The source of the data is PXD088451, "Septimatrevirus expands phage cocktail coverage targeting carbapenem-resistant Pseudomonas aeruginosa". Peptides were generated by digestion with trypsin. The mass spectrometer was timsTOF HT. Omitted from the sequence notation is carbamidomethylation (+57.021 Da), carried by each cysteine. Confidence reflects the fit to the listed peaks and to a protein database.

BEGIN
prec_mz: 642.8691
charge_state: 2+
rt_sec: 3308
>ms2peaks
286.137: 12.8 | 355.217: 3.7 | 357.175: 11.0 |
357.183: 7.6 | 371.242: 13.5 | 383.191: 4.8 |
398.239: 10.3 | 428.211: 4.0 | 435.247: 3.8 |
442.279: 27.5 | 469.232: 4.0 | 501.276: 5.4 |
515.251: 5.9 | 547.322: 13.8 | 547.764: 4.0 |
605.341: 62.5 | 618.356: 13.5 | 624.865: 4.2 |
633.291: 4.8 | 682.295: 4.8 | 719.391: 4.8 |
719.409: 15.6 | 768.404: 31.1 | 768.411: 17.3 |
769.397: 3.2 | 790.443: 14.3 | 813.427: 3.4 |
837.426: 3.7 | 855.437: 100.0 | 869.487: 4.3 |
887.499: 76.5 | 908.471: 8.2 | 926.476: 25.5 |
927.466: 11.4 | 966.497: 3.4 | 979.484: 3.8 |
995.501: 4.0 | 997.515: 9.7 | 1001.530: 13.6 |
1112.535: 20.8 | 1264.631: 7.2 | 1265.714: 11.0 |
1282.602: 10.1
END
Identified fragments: y9 (887.50); y7 (719.41); y8 (790.44); y5 (547.32); y10 (1001.53); y3-18 (371.24); y6 (618.36); b4 (398.24); b11 (997.52); y10^2 (501.28); y9-18 (869.49); y9-18^2 (435.25)
Hits:
#1 LGLNPATAGTTIR	near certain, 99%
Share of listed intensity explained: 31%
Bond coverage: 7 of 12
Measured neutral mass: 1283.724 Da
Peptide ends: one end was not made by the enzyme
Residues whose order the peaks leave open: L1-L3, G9-T11, I12-R13